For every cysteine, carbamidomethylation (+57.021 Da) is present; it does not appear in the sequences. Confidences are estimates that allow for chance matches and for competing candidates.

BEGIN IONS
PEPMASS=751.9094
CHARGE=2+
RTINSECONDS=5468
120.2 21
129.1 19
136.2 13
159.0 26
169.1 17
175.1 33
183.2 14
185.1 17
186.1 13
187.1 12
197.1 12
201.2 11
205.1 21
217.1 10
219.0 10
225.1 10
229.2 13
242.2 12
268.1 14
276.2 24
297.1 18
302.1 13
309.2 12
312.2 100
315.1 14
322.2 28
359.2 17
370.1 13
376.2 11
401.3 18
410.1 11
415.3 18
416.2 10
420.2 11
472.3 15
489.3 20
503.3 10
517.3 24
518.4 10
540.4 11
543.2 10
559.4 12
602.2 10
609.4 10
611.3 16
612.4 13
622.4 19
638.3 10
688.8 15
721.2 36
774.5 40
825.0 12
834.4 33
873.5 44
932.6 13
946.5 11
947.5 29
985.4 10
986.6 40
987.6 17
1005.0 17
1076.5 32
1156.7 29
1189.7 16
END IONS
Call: FGAAGLLVYALDHR, almost certain, 99%
Modifications: none
Elemental formula: C70H107N19O18
Calculated monoisotopic mass: 1501.8041 Da
Matched intensity: 40%
Cleavages seen: 11 of 13
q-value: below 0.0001
Species: Mycolicibacterium smegmatis
Neutral mass: 1501.804 Da
Annotation: 312.2 is y2; 873.5 is y7; 986.6 is y8; 774.5 is y6; 175.1 is y1; 1076.5 is b11; 1156.7 is y10; 517.3 is b6; 276.2 is b3; 205.1 is b2; 489.3 is a6; 987.6 is y8 M+1; 611.3 is y5; 136.2 is immonium Y; 376.2 is a5; 540.4 is y4; 518.4 is b6 M+1

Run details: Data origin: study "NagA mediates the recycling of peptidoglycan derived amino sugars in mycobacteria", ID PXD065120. Sample organism: Mycolicibacterium smegmatis. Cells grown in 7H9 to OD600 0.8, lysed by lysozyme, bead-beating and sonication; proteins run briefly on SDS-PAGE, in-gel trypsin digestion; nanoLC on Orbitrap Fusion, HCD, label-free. Recorded for this sample: material: whole cells; medium: Middlebrook 7H9; time: mid-exponential phase (OD600 0.8); genotype: nagA deletion mutant. Proteins were subjected to digestion with trypsin. MS instrument: Orbitrap Fusion. Fragment tolerance: 0.5 m/z.